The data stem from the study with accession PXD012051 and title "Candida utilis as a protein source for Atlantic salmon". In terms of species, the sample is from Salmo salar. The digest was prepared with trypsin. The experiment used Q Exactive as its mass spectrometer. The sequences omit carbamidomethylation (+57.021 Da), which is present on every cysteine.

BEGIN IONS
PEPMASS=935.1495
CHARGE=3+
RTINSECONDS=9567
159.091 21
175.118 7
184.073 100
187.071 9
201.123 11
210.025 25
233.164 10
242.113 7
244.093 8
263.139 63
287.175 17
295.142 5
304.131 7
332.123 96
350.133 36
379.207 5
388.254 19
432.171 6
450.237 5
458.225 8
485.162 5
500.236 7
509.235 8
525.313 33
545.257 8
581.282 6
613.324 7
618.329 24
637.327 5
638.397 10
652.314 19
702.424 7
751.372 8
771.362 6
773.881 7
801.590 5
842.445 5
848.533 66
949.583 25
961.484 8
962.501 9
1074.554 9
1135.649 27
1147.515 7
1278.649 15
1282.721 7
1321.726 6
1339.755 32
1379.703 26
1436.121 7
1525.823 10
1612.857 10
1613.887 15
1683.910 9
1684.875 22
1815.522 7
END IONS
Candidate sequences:
#1 DSFISTENLLASWGFWTPLLHGLAK	0.99
Calculated monoisotopic mass: 2802.4381 Da | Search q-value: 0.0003 | Protein match: GDH/6PGL endoplasmic bifunctional protein (LOC106582765, A0A1S3P282) | Protein's organism: Salmo salar | Order not shown by the fragments: D1-F3, I4-L10, P18-L19, G22-K25
Assigned peaks: 388.25: y4; 525.31: y5; 638.40: y6; 848.53: y8; 949.58: y9; 1135.65: y10; 1282.72: y11; 1339.76: y12; 1525.82: y13; 1612.86: y14; 1683.91: y15; 842.45: y15++; 350.13: b3; 201.12: y2-NH3; 1321.73: y12-H2O; 332.12: b3-H2O; 244.09: internal EN; 379.21: internal HGLA; 432.17: internal STEN; 458.23: internal TENL; 159.09: Imm-W